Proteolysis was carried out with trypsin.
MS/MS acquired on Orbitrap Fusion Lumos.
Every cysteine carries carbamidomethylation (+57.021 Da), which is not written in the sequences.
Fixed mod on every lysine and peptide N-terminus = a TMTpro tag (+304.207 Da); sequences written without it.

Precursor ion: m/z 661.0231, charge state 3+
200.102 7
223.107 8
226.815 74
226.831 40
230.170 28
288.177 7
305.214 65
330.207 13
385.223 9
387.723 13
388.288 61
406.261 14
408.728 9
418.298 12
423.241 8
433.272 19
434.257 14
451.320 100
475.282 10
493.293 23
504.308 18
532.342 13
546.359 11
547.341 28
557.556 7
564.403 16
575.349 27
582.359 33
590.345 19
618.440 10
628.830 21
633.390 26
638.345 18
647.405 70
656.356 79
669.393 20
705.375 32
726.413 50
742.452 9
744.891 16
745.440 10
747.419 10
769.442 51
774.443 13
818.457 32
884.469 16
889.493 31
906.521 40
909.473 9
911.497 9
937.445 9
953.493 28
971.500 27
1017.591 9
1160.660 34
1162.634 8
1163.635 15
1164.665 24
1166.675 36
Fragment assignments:
y1: 451.320
b3: 656.356
whole tag: 305.214
b4: 769.442
y4: 726.413
y2: 582.359
b6-H2O: 953.493
b6: 971.500
b2: 493.293
y3: 669.393
b3-H2O: 638.345
b5: 884.469
y11^2+: 744.891
b1: 406.261
b2-H2O: 475.282
y6: 911.497
Possible peptides:
* TSYIN[+0.9840]SVNAGSMK | 0.99
Modifications: deamidation on N5 | Mass error: -0.4 ppm | Cleavages seen: 11 of 12 | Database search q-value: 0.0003 | Neutral mass: 1980.047 Da